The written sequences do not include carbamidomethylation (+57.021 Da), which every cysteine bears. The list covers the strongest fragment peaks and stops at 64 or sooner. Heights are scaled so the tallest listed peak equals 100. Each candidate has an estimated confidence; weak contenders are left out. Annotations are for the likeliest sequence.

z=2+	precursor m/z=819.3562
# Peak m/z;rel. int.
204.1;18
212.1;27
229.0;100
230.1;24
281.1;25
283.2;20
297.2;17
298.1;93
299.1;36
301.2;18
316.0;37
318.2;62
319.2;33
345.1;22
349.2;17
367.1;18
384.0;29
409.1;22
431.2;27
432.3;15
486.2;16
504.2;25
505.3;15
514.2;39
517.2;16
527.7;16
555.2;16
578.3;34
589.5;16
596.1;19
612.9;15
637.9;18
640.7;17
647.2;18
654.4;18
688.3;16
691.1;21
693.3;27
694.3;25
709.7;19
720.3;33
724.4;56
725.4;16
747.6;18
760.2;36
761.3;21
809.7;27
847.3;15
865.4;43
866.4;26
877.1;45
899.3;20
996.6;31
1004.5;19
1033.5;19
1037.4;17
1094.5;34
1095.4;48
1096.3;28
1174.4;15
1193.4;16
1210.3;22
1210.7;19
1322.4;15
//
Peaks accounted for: 204.1 [y2], 212.1 [b2-17], 229.0 [b2], 298.1 [b3-18], 301.2 [y3-17], 316.0 [b3], 318.2 [y3], 431.2 [y4], 578.3 [y5], 693.3 [y6], 865.4 [y8], 866.4 [y8+i], 1037.4 [y10], 1094.5 [y11], 1322.4 [y13]
Sequences that fit:
  NNSIDGGDGDDFINGK [confident]
Mods: none; Theoretical neutral mass: 1636.6965 Da; Precursor mass error: +0.8 ppm; Cleavages seen: 10 of 15; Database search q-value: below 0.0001; Taxon: Trichodesmium erythraeum; Order not shown by the fragments: I4-D5, G7-D8, G9-D10, G15-K16

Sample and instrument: Species: Trichodesmium erythraeum IMS101. Proteins were proteolysed with trypsin. Acquired on Orbitrap Fusion. Fragment m/z values are accurate only to about 0.5.